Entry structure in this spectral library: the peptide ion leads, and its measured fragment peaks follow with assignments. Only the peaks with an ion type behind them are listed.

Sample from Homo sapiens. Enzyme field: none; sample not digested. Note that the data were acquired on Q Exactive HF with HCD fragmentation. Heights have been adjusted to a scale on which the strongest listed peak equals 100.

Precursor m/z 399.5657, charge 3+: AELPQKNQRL
1. 84.045(18) "Imm-E-H2O"
2. 84.081(14) "Imm-K-NH3"
3. 86.097(50) "Imm-L/I"
4. 101.071(5) "Imm-Q"
5. 102.056(41) "Imm-E"
6. 132.102(5) "y1"
7. 173.092(72) "a2"
8. 183.149(6) "internal LP-CO"
9. 198.124(7) "internal PQ-CO"
10. 201.087(67) "b2"
11. 211.145(3) "internal LP"
12. 226.119(22) "internal PQ"
13. 288.203(4) "y2"
14. 295.175(5) "y7^3"
15. 385.220(14) "y6-NH3^2"
16. 393.733(5) "y6^2"
17. 416.263(3) "y3"
18. 433.747(8) "y7-NH3^2"
19. 442.260(100) "y7^2"
20. 498.803(20) "y8^2"
21. 513.278(10) "y4-NH3"
22. 530.306(15) "y4"
23. 554.319(3) "y9-H2O^2"
24. 658.400(26) "y5"
25. 769.431(3) "y6-NH3"
26. 786.458(15) "y6"
27. 883.514(7) "y7"
Match confidence: confident